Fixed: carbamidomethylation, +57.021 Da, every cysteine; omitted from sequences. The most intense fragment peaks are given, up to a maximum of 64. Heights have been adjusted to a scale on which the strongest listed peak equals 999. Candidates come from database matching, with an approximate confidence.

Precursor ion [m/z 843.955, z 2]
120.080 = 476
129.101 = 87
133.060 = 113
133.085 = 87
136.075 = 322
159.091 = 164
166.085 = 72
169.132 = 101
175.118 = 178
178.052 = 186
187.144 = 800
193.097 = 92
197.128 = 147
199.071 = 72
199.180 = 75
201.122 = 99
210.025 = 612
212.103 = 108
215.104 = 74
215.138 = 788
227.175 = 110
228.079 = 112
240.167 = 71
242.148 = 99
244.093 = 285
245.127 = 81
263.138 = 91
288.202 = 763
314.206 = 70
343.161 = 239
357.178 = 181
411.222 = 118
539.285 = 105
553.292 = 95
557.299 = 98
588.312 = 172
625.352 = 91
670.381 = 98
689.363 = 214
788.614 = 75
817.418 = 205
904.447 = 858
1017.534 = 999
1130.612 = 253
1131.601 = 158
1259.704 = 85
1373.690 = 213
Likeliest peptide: TLVDQILSQTANDLR - confident
Explained intensity: 68% | Bond coverage: 10 of 14 | Protein match: Tektin-1 (Tekt1, Q9DAJ2) | Location: 240-254 | Organism: Mus musculus | Neutral mass: 1685.895 Da | Residues whose order the peaks leave open: T1-L2, D4-Q5, A11-D13
Identified fragments:
| m/z | ion |
|---|---|
| 175.118 | y1 |
| 187.144 | a2 |
| 197.128 | b2-H2O |
| 199.180 | internal IL-CO |
| 201.122 | internal LS |
| 215.104 | internal VD |
| 215.138 | b2 |
| 227.175 | internal IL |
| 242.148 | internal QI |
| 244.093 | internal DQ |
| 288.202 | y2 |
| 314.206 | b3 |
| 343.161 | internal VDQ |
| 357.178 | internal DQI |
| 411.222 | b4-H2O |
| 539.285 | b5-H2O |
| 557.299 | b5 |
| 588.312 | y5 |
| 670.381 | b6 |
| 689.363 | y6 |
| 817.418 | y7 |
| 904.447 | y8 |
| 1017.534 | y9 |
| 1130.612 | y10 |
| 1373.690 | y12 |

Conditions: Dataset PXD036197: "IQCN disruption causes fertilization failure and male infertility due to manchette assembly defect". Taxon: Mus musculus. Experimental condition: strain: C57BL/6J; material: testis; time: 8 weeks of age; extract: calmodulin immunoprecipitation eluate. Enzyme used for proteolysis: trypsin. Recorded on Q Exactive HF. The peak lists were processed by MaxQuant, which moves fragments of known charge to their 1+ m/z.